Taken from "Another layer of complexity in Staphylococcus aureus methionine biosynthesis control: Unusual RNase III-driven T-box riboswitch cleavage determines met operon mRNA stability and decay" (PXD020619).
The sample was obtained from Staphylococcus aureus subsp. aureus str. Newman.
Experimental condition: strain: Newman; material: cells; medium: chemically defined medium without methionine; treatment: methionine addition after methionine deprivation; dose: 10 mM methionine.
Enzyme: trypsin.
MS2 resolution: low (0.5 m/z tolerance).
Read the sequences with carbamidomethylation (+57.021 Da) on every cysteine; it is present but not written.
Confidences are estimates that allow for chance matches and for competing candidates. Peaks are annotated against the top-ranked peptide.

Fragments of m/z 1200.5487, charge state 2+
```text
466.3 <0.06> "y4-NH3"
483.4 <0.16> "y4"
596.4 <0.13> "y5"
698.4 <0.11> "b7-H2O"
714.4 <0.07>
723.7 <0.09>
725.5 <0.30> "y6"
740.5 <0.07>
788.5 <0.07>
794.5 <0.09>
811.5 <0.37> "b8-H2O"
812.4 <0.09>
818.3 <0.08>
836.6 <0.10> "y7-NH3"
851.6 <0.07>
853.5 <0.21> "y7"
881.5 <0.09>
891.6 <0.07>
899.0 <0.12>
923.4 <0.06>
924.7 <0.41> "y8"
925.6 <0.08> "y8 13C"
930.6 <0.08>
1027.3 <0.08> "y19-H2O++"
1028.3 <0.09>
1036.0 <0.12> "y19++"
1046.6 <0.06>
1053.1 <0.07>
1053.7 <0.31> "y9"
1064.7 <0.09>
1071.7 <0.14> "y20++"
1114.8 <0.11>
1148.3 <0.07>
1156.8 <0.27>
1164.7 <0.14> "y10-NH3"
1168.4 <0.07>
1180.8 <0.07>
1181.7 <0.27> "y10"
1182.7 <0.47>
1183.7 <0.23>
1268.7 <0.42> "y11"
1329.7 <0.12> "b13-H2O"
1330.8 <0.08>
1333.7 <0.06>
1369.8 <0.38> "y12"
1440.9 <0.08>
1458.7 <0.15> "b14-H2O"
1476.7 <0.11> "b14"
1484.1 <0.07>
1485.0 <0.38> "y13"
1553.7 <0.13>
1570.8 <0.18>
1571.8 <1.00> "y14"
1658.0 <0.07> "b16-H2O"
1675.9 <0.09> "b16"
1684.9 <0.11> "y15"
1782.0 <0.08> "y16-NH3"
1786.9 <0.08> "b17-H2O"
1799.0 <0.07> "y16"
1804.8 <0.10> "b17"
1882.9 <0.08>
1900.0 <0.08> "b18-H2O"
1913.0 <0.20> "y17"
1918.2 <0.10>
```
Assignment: EEASANNLSDTSQEAQEIQEAK(+8) (0.99)
Chemical formula: C89[13C]6H154N26[15N]2O44
Calculated mass: 2399.0816 Da
Cleavages seen: 16 of 21
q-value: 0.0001
Protein: Uncharacterized protein (NWMN_1631, A0A0H3KH29)
Neutral mass: 2399.083 Da
Order not fixed by the main ion series: S4-A5, Q19-K22